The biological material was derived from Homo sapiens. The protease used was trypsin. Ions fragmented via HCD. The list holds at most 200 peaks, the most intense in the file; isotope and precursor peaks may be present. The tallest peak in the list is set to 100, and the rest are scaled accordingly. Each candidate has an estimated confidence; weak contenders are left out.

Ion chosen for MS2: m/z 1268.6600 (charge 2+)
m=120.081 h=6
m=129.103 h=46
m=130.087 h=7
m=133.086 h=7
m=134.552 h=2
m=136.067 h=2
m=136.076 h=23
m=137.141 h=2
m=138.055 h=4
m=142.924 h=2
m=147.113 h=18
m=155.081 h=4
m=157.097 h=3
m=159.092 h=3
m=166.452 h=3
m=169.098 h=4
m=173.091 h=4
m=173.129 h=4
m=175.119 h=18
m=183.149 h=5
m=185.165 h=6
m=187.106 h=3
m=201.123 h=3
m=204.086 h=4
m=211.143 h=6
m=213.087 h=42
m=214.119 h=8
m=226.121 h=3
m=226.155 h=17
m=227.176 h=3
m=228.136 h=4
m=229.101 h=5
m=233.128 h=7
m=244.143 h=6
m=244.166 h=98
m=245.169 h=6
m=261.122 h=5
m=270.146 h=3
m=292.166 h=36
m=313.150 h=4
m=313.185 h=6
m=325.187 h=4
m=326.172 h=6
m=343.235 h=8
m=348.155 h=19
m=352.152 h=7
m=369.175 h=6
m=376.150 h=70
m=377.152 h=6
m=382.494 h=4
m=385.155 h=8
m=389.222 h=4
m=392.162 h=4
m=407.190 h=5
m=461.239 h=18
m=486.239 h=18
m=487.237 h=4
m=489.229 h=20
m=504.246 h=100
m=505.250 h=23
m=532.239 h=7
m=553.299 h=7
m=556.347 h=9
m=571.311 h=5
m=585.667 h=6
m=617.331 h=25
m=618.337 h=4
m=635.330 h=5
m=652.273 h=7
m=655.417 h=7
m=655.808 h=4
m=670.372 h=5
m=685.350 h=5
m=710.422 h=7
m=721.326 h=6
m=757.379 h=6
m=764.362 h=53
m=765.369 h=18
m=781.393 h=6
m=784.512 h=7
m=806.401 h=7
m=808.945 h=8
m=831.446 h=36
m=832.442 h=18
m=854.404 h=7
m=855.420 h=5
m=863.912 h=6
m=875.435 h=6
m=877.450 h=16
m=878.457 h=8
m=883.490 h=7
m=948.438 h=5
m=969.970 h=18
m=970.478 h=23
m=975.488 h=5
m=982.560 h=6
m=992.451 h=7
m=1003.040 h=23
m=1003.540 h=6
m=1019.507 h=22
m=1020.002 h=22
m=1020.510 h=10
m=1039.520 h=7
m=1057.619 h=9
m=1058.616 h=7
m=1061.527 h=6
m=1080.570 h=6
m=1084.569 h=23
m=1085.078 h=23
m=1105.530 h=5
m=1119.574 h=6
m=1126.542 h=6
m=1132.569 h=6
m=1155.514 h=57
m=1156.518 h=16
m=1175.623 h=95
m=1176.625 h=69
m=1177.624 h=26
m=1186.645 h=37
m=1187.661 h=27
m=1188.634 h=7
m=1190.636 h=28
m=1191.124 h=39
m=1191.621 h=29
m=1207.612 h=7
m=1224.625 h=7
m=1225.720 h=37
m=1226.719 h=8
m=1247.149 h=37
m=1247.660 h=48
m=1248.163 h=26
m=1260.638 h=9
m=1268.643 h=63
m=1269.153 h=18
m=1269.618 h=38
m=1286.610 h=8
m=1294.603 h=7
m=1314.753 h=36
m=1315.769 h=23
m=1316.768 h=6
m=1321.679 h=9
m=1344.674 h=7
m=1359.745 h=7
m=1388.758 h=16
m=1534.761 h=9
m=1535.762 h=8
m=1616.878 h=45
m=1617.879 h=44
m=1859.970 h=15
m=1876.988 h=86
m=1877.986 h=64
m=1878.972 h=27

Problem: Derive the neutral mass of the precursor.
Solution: 2535.305 Da = 2 × (m/z − 1.00728).

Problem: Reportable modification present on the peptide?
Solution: Yes. On the peptide: carbamylation on the N-terminus.

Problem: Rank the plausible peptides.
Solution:
#1 (+43.01)-LPDYKPYPMYPATTSLVNVVPK (0.99)

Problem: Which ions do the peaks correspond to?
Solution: 129.103 is a1, 130.087 is y1-NH3, 136.076 is Imm-Y, 147.113 is y1, 157.097 is b1, 226.155 is a2, 244.166 is y2, 245.169 is y2 13C, 270.146 is int PAT, 313.185 is int VNV, 343.235 is y3, 369.175 is b3, 376.150 is int PDY, 377.152 is int PDY 13C, 389.222 is int YKP, 392.162 is int YPM, 407.190 is int DYK, 504.246 is a4, 505.250 is a4 13C, 532.239 is b4, 556.347 is y5, 571.311 is int PATTSL, 655.417 is y6, 757.379 is b6, 764.362 is int PDYKPY, 765.369 is int PDYKPY 13C, 808.945 is y15^2, 1003.040 is y18^2, 1003.540 is y18^2 13C, 1039.520 is b18-NH3^2, 1057.619 is y10, 1058.616 is y10 13C, 1084.569 is y19^2, 1085.078 is y19^2 13C, 1190.636 is y21^2, 1225.720 is y12, 1226.719 is y12 13C, 1294.603 is b10-NH3, 1388.758 is y13, 1616.878 is y15, 1617.879 is y15 13C, 1859.970 is y17-NH3, 1876.988 is y17, 1877.986 is y17 13C